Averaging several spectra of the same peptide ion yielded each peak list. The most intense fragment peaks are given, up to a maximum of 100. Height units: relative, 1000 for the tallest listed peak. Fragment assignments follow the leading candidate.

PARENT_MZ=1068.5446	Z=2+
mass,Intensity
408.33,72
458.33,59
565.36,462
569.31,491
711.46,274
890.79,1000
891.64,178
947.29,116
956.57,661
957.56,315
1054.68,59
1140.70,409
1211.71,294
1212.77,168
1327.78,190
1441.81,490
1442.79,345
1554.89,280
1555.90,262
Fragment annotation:
* 956.57 = y8
* 1140.70 = y10
* 1211.71 = y11
* 1441.81 = y13
* 1554.89 = y14
* 890.79 = y17(2+)
* 947.29 = y18(2+)
* 565.36 = b6-NH3
* 957.56 = y8 13C
* 1212.77 = y11 13C
* 1442.79 = y13 13C
* 1555.90 = y14 13C
Sequence: QDLPGALDDAAITESLELHK
Match probability: 90%
Formula: C92H150N24O34
Residues the ladder does not order: Q1-D2, P4-A6, A11-I12, T13-K20

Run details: Taxonomy: Zea mays. Ions fragmented via HCD. Fragment tolerance: 0.5 m/z.